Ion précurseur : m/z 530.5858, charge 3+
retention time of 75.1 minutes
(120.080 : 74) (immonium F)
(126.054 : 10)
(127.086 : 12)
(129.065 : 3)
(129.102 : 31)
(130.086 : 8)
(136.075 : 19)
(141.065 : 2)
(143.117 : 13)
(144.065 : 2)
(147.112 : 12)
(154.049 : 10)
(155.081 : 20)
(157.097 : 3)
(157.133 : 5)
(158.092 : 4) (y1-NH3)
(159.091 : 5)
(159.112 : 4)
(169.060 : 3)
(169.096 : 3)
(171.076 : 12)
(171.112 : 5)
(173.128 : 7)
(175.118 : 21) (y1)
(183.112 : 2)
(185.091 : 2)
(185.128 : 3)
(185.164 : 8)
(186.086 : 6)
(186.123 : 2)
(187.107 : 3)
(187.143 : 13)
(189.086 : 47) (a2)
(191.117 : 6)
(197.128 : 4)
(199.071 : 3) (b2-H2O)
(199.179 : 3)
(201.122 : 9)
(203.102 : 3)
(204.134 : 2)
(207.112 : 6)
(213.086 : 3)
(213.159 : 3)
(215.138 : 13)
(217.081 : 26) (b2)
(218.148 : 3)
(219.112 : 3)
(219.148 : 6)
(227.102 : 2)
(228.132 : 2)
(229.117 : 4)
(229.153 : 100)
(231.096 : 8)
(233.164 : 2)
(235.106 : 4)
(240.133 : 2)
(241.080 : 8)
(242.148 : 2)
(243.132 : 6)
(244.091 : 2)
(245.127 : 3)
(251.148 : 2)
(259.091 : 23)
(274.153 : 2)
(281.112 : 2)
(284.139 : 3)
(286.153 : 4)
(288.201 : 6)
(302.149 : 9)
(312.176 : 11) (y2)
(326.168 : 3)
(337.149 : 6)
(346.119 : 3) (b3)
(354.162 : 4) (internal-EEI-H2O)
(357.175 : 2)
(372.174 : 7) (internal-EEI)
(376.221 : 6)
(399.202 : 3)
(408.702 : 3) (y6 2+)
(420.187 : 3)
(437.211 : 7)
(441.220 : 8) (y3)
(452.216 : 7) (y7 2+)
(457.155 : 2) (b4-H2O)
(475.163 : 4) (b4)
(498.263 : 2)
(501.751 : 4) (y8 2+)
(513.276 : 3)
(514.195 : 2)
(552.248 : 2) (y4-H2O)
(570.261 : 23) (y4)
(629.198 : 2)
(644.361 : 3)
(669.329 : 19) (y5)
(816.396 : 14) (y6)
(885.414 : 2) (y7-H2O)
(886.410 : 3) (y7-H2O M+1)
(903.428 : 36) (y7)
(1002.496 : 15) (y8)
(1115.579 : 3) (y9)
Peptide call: SEEEIVSFVEEHR, very strong
Molecular formula: C68H104N18O26; Theoretical neutral mass: 1588.7369 Da; Bond coverage: 11 of 12; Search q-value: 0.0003; Species: Mus musculus; Neutral mass: 1588.736 Da; Residues whose order the peaks leave open: S1-E2

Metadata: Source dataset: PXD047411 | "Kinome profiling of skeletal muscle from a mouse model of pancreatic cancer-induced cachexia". Species of origin: Mus musculus. Conditions of this sample: strain: C57BL/6J; material: quadriceps muscle; extract: multiplexed kinase inhibitor bead enrichment. The proteins had been digested by trypsin. Instrument: Q Exactive HF (fragmentation by HCD).